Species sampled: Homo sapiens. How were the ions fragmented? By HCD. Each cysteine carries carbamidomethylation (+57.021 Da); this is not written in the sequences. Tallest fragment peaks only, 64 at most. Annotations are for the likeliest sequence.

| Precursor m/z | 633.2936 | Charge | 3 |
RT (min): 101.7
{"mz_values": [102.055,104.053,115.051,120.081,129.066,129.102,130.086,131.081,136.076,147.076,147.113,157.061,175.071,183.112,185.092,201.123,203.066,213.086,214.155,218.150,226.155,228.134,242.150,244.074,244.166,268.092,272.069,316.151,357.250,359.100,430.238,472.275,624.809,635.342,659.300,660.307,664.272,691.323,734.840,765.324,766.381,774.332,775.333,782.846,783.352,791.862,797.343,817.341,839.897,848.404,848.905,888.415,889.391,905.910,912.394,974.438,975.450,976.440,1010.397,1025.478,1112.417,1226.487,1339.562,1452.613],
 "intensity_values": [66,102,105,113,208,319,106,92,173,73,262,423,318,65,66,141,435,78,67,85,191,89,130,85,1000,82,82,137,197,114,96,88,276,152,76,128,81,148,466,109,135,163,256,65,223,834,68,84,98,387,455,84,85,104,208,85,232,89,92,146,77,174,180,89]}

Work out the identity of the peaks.
- M immonium, 104.053
- y1-H2O, 129.102
- y1-NH3, 130.086
- Y immonium, 136.076
- y1, 147.113
- a2, 175.071
- b2, 203.066
- y2-H2O, 226.155
- int. LN, 228.134
- y2, 244.166
- b3, 316.151
- y3, 357.250
- y4, 472.275
- y5, 635.342
- y12²⁺, 691.323
- y13²⁺, 734.840
- y6, 766.381
- y14-NH3²⁺, 783.352
- y14²⁺, 791.862
- y15-NH3²⁺, 839.897
- y15²⁺, 848.404
- y15²⁺ iso1, 848.905
- y16²⁺, 905.910

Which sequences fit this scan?
SDLNSTRGDADMYDLPK [99%]

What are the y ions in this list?
y1, y2, y3, y4, y5, y6, y12, y13, y14, y15 and y16.

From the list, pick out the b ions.
b2 and b3.